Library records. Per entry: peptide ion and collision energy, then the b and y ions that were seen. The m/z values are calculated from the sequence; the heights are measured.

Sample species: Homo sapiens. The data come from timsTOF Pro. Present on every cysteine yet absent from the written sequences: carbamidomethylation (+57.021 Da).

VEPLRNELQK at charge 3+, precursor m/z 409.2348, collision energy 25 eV
229.118 = 13 b2
259.153 = 20 y4++
326.171 = 6 b3
388.255 = 20 y3
394.225 = 21 y6++
450.767 = 20 y7++
499.293 = 100 y8++
540.296 = 5 b9++
563.814 = 16 y9++
595.356 = 25 b5
631.341 = 14 y5
787.442 = 18 y6
900.526 = 3 y7
997.579 = 10 y8

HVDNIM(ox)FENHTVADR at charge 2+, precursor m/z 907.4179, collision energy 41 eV
237.135 = 100 b2
352.162 = 98 b3
579.289 = 96 b5
698.358 = 64 y6
1002.435 = 91 b8
1235.547 = 96 y10
1524.690 = 57 b13

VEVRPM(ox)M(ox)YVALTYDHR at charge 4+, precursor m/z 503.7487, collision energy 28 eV
312.178 = 100 y2
328.187 = 23 b3
364.692 = 26 b6++
402.704 = 9 y6++
427.205 = 10 y3
484.288 = 24 b4
487.756 = 54 y8++
519.741 = 30 b8++
590.268 = 53 y4
691.316 = 37 y5
804.400 = 27 y6
875.411 = 30 b7
875.437 = 17 y7
974.505 = 5 y8
1038.475 = 6 b8

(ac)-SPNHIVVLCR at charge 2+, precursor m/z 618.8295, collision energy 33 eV
227.103 = 48 b2
335.150 = 26 y2
448.234 = 56 y3
547.302 = 56 y4
591.289 = 22 b5
646.370 = 100 y5
690.357 = 56 b6
789.425 = 22 b7

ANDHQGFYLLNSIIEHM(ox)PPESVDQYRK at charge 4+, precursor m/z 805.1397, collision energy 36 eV
297.672 = 51 y4++
303.214 = 37 y2
438.173 = 35 b4
448.235 = 63 y7++
466.277 = 44 y3
467.196 = 60 b8++
523.738 = 78 b9++
561.283 = 41 y9++
566.232 = 32 b5
594.336 = 44 y4
609.809 = 29 y10++
623.253 = 17 b6
637.302 = 29 b11++
680.818 = 38 b12++
683.327 = 35 y11++
709.363 = 42 y5
737.360 = 31 b13++
751.856 = 47 y12++
770.322 = 54 b7
793.902 = 41 b14++
808.431 = 18 y6
816.378 = 27 y13++
872.920 = 69 y14++
895.463 = 64 y7
929.462 = 43 y15++
933.385 = 62 b8
972.978 = 100 y16++
1000.470 = 16 b17++
1024.506 = 31 y8
1029.999 = 50 y17++
1046.469 = 63 b9
1086.541 = 49 y18++
1121.559 = 32 y9
1143.083 = 29 y19++
1159.553 = 30 b10
1218.611 = 21 y10
1224.615 = 7 y20++
1312.608 = 7 b23++
1365.647 = 23 y11
1502.706 = 37 y12

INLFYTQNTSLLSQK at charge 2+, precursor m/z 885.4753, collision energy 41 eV
341.218 = 100 b3
362.203 = 32 y3
488.287 = 53 b4
588.372 = 14 y5
675.404 = 88 y6
776.451 = 47 y7
890.494 = 66 y8
1018.553 = 27 y9
1119.600 = 58 y10

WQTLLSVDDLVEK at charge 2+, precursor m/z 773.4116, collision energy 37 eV
315.145 = 56 b2
375.224 = 57 y3
416.193 = 100 b3
488.308 = 53 y4
529.277 = 56 b4
603.335 = 60 y5
642.361 = 84 b5
718.362 = 38 y6
817.430 = 76 y7
904.462 = 95 y8
943.488 = 42 b8
1017.546 = 48 y9
1130.630 = 59 y10
1171.599 = 45 b10
1231.678 = 43 y11

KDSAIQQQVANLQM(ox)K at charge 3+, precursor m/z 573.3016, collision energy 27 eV
244.129 = 25 b2
294.148 = 17 y2
322.174 = 44 b6++
386.203 = 89 b7++
402.198 = 52 b4
410.223 = 75 y7++
422.207 = 39 y3
450.233 = 63 b8++
499.767 = 43 b9++
515.282 = 100 b5
535.285 = 37 b10++
535.291 = 37 y4
643.341 = 45 b6
649.334 = 57 y5
720.371 = 96 y6
771.400 = 47 b7
819.439 = 45 y7
899.458 = 18 b8
947.498 = 31 y8
998.527 = 20 b9
1075.556 = 61 y9

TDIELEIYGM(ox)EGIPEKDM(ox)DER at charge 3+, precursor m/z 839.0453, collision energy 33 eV
304.162 = 63 y2
330.166 = 40 b3
419.188 = 84 y3
459.209 = 71 b4
518.224 = 60 y8++
566.224 = 24 y4
572.293 = 90 b5
603.277 = 24 y10++
681.251 = 8 y5
701.335 = 75 b6
741.316 = 67 y12++
769.827 = 52 y13++
814.419 = 32 b7
851.358 = 16 y14++
907.900 = 52 y15++
972.422 = 100 y16++
975.456 = 28 b17++
977.483 = 12 b8
1028.964 = 76 y17++
1035.441 = 33 y8
1093.485 = 60 y18++
1150.027 = 32 y19++
1480.688 = 40 b13

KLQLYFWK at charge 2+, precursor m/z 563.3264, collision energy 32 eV
242.186 = 19 b2
333.192 = 100 y2
370.245 = 46 b3
480.261 = 36 y3
483.329 = 48 b4
643.324 = 85 y4
646.392 = 25 b5
756.408 = 36 y5
793.461 = 48 b6
884.466 = 20 y6
997.551 = 21 y7

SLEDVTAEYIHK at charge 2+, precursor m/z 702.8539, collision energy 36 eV
284.172 = 56 y2
330.166 = 48 b3
397.256 = 40 y3
445.193 = 53 b4
544.261 = 30 b5
560.319 = 36 y4
645.309 = 19 b6
689.362 = 59 y5
716.346 = 34 b7
760.399 = 84 y6
845.389 = 20 b8
861.446 = 100 y7
960.515 = 20 y8
1075.542 = 41 y9
1204.584 = 41 y10

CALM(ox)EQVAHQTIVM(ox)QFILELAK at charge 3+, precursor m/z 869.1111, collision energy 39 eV
218.150 = 50 y2
232.075 = 100 b2
331.234 = 48 y3
345.159 = 68 b3
460.277 = 73 y4
481.289 = 56 y8++
492.194 = 46 b4
528.734 = 37 b9++
554.807 = 45 y9++
573.361 = 61 y5
592.763 = 37 b10++
604.341 = 51 y10++
621.237 = 24 b5
643.287 = 37 b11++
686.445 = 35 y6
699.829 = 56 b12++
749.296 = 51 b6
749.363 = 35 b13++
775.437 = 47 y13++
833.513 = 39 y7
843.966 = 34 y14++
848.364 = 52 b7
879.485 = 44 y15++
886.910 = 51 b15++
919.401 = 7 b8
960.444 = 36 b16++
961.572 = 21 y8
993.048 = 38 y17++
1057.569 = 49 y18++
1073.528 = 24 b18++
1108.607 = 48 y9
1131.087 = 36 y19++
1138.050 = 50 b19++
1187.629 = 38 y20++
1207.676 = 7 y10
1223.148 = 32 y21++
1285.566 = 29 b11
1320.760 = 24 y11
1421.807 = 9 y12

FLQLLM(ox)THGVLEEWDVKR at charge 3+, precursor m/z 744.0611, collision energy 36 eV
261.160 = 100 b2
303.214 = 42 y2
389.218 = 60 b3
402.282 = 44 y3
416.719 = 48 y6++
481.241 = 40 y7++
502.302 = 19 b4
517.309 = 36 y4
529.279 = 19 b9++
537.783 = 41 y8++
578.813 = 12 b10++
615.386 = 16 b5
615.828 = 59 y10++
684.357 = 46 y11++
703.389 = 47 y5
734.881 = 53 y12++
762.422 = 26 b6
764.397 = 14 b13++
808.398 = 46 y13++
832.431 = 80 y6
864.941 = 97 y14++
921.483 = 96 y15++
961.474 = 6 y7
985.512 = 58 y16++
1042.054 = 33 y17++
1057.550 = 6 b9
1074.558 = 40 y8
1156.618 = 6 b10
1173.626 = 30 y9
1230.648 = 19 y10
1269.702 = 21 b11
1367.707 = 17 y11
1468.754 = 16 y12

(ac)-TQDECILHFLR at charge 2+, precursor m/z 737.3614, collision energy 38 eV
272.124 = 12 b2
288.203 = 19 y2
387.151 = 22 b3
435.271 = 100 y3
516.194 = 28 b4
572.330 = 86 y4
676.224 = 16 b5
685.414 = 37 y5
789.308 = 12 b6
798.498 = 22 y6
902.392 = 8 b7
958.529 = 39 y7
1039.451 = 12 b8
1087.572 = 9 y8
1202.599 = 25 y9
1299.604 = 12 b10
1330.657 = 14 y10